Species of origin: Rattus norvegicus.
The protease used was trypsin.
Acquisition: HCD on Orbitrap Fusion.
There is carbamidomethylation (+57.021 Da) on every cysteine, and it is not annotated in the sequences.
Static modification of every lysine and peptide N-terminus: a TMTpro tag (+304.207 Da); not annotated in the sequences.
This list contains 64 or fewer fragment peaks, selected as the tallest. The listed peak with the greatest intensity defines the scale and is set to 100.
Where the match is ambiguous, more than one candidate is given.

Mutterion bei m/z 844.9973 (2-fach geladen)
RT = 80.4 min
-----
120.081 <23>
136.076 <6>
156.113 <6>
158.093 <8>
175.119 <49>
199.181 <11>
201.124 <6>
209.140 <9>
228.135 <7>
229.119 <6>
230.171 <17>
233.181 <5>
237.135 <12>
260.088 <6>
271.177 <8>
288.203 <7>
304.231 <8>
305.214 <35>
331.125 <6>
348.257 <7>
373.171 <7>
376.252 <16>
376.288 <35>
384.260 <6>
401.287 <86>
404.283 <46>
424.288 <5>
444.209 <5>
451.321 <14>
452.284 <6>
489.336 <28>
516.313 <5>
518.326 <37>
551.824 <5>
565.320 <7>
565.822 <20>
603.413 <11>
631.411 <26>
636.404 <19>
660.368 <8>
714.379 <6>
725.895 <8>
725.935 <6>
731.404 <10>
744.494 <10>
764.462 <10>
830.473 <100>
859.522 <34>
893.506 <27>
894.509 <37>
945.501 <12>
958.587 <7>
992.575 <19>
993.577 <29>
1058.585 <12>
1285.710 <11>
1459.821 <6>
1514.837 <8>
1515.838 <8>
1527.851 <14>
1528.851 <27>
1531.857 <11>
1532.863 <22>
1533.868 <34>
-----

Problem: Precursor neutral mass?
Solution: M = (m/z − 1.00728) × 2 = 1687.980 Da.

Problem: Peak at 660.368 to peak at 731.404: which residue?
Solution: Gap: 71.036 | Match: alanine (A) | Residue mass: 71.037

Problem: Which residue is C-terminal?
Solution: Residue: arginine (R).

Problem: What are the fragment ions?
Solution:
158.093: y1-NH3
175.119: y1
201.124: internal LD-CO
228.135: internal NI
229.119: internal LD
260.088: internal SGD
271.177: y2-NH3
288.203: y2
305.214: intact tag
331.125: internal ASGD
373.171: internal DVAS
376.288: a1
384.260: y3-NH3
401.287: y3
404.283: b1
516.313: y4
518.326: b2
603.413: a3
631.411: b3
660.368: y6
714.379: y7-NH3
731.404: y7
744.494: b4
830.473: y8
859.522: b5
945.501: y9
958.587: b6
1058.585: y10
1285.710: y12

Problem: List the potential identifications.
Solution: {"VNILDVASGDLIR": 0.99}

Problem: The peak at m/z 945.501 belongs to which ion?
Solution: That peak, m/z 945.501, is y9: the last 9 residues (DVASGDLIR), charge 1+.